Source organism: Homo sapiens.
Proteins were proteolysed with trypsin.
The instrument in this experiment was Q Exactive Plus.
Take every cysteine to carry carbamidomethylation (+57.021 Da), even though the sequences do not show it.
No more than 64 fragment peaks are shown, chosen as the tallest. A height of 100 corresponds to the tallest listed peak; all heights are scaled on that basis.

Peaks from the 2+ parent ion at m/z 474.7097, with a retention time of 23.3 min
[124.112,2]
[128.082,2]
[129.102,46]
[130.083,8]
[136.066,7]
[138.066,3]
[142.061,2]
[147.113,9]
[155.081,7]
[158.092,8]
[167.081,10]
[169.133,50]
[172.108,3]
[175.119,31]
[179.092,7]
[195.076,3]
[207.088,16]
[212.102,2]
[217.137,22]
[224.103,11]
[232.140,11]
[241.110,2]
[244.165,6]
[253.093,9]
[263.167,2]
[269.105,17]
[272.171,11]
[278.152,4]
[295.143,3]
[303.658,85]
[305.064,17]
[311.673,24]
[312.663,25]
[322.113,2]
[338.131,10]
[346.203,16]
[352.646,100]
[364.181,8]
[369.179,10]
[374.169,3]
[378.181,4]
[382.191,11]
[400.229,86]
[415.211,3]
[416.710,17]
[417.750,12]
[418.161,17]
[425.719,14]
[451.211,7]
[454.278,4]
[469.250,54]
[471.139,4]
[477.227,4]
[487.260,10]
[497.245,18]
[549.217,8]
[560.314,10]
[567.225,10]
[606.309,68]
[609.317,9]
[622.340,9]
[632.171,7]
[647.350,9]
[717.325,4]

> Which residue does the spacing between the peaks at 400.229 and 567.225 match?
With a residue mass of 166.998, serine (S) with phosphorylation matches the gap of 166.996.

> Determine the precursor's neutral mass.
With 1.00728 as the proton mass, (m/z − 1.00728) × 2 = 947.405 Da.

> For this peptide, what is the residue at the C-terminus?
Arginine, written R.

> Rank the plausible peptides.
LMHS(+79.97)PAGR
Certainty: secure, 99%

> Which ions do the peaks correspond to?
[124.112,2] none
[128.082,2] none
[129.102,46] none
[130.083,8] none
[136.066,7] none
[138.066,3] none
[142.061,2] none
[147.113,9] none
[155.081,7] none
[158.092,8] y1-NH3
[167.081,10] none
[169.133,50] none
[172.108,3] none
[175.119,31] y1
[179.092,7] none
[195.076,3] none
[207.088,16] none
[212.102,2] none
[217.137,22] a2
[224.103,11] none
[232.140,11] y2
[241.110,2] internal MH-CO
[244.165,6] none
[253.093,9] none
[263.167,2] none
[269.105,17] internal MH
[272.171,11] none
[278.152,4] none
[295.143,3] none
[303.658,85] y6-H3PO4++
[305.064,17] internal HS(+79.97)
[311.673,24] none
[312.663,25] none
[322.113,2] none
[338.131,10] none
[346.203,16] none
[352.646,100] y6++
[364.181,8] b3-H2O
[369.179,10] y7-H3PO4++
[374.169,3] none
[378.181,4] none
[382.191,11] b3
[400.229,86] y4
[415.211,3] none
[416.710,17] none
[417.750,12] none
[418.161,17] y7++
[425.719,14] precursor-H3PO4++
[451.211,7] b4-H3PO4
[454.278,4] none
[469.250,54] y5-H3PO4
[471.139,4] none
[477.227,4] none
[487.260,10] none
[497.245,18] none
[549.217,8] y5-H2O
[560.314,10] none
[567.225,10] y5
[606.309,68] y6-H3PO4
[609.317,9] none
[622.340,9] none
[632.171,7] none
[647.350,9] none
[717.325,4] none

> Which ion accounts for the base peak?
The peak at m/z 352.646 comes from y6++, that is, the last 6 residues (HSPAGR), charge 2+.